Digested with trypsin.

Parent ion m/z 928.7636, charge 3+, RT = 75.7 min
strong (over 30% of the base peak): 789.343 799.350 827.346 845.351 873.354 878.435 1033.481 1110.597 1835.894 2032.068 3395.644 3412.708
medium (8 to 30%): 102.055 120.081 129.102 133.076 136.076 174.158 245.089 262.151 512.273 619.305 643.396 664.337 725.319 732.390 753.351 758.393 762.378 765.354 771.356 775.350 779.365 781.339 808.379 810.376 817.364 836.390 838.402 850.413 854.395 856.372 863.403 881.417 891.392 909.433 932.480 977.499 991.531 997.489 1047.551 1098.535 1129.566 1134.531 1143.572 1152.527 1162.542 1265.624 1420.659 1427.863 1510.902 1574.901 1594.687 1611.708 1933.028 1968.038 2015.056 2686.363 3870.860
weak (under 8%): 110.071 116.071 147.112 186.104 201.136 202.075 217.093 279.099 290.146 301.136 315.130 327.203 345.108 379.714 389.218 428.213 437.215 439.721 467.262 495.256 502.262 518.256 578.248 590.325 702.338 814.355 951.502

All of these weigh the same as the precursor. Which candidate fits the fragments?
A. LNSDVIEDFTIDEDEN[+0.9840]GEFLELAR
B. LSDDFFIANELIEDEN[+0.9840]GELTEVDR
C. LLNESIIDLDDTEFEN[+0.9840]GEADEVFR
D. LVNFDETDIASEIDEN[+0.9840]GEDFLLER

B, i.e. LSDDFFIANELIEDEN[+0.9840]GELTEVDR. b and y ion matches: 2 for A, 14 for B, 0 for C and 1 for D.

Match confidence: 0.95
Interpreted peaks:
102.055,imm(E)
120.081,imm(F)
186.104,y3-H2O 2+
290.146,y2
389.218,y3
518.256,y4
578.248,b5
619.305,y5
725.319,b6
732.390,y6
808.379,y14-NH3 2+
838.402,b7
881.417,y15 2+
909.433,b8
1033.481,y9
1134.531,b10-H2O
1152.527,b10
1162.542,y10
1265.624,b11